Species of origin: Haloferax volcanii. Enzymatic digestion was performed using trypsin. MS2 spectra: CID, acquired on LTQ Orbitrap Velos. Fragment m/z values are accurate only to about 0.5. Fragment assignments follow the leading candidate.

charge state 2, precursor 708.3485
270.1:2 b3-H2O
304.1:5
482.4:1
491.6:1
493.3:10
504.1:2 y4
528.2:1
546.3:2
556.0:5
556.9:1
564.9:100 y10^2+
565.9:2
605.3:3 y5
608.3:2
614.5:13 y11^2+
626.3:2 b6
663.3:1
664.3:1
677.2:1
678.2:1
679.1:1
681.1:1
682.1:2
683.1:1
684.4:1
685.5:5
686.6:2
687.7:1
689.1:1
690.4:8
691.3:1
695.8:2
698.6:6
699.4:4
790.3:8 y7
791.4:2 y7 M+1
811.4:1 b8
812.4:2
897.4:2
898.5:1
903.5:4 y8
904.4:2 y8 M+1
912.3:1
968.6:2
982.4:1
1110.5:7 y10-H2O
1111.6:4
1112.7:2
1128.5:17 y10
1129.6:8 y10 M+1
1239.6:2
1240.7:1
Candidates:
- STVPQLGQTGYHQ, probability 99%
Modifications: none
Calculated monoisotopic mass: 1414.6841 Da
Mass error: -1.2 ppm
Intensity explained: 65%
Bonds covered: 6 of 12
From protein: Large ribosomal subunit protein uL3 (rpl3, A0A6C0UVN8)
Organism: Haloferax volcanii
Cleavage: one end was not made by the enzyme
Order not fixed by the main ion series: S1-T2, P4-Q5, G7-Q8, G10-Q13